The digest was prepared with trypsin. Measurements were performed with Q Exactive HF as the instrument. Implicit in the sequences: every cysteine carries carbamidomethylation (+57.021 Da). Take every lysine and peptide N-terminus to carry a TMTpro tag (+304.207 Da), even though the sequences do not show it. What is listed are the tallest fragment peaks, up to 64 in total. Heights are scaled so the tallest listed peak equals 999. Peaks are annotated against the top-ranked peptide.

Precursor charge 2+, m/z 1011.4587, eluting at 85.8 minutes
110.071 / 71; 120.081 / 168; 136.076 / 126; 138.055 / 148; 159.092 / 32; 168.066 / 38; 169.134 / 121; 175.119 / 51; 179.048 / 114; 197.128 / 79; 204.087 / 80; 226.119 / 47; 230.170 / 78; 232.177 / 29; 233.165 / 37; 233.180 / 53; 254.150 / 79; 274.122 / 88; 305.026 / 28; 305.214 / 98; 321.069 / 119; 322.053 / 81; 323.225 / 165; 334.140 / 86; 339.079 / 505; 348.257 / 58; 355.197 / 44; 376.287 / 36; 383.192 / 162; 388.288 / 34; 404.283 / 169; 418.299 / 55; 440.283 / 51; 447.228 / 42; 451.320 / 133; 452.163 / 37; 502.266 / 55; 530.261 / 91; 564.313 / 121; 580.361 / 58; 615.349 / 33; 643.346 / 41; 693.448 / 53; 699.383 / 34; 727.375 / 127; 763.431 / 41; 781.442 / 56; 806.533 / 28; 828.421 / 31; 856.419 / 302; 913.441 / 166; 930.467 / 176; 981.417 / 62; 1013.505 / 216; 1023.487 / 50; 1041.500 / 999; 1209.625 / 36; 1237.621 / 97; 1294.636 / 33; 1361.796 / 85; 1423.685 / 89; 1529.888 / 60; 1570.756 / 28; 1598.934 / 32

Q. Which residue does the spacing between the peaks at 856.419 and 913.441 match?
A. The gap is 57.022, which matches glycine (G), residue mass 57.021.

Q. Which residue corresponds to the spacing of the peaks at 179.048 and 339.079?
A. Delta = 160.031; match: cysteine (C) with carbamidomethylation (residue mass 160.031).

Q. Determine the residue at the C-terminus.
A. The residue is cysteine (C).

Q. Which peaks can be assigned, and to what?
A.
b6: 1041.50
y2: 339.08
b4: 856.42
a6: 1013.51
b1: 404.28
imm F: 120.08
b5: 913.44
internal PVGE: 383.19
b3: 727.38
imm Y: 136.08
internal PV-CO: 169.13
b2: 564.31
y2-H2O: 321.07
y1: 179.05
tag ion: 305.21
b8: 1237.62
internal PVGEF: 530.26
b10: 1423.69
internal IC: 274.12
internal GEF: 334.14
internal PV: 197.13
internal PVG: 254.15
y8: 981.42
b6-H2O: 1023.49
internal QP: 226.12
internal PVGEFI: 643.35
y3: 452.16
a1: 376.29
a8: 1209.63
a3: 699.38
b9: 1294.64
a4: 828.42
b11: 1570.76

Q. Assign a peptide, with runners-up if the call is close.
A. VCYEGQPVGEFICC
Assignment confidence: 99%

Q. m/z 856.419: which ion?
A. Identity of m/z 856.419: b4 - the first 4 residues (VCYE), charge 1+.

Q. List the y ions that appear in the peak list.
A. y1, y2, y3 and y8.

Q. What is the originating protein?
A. Glycerol-3-phosphate dehydrogenase [NAD(+)], cytoplasmic (Gpd1, O35077), residues 328 to 341.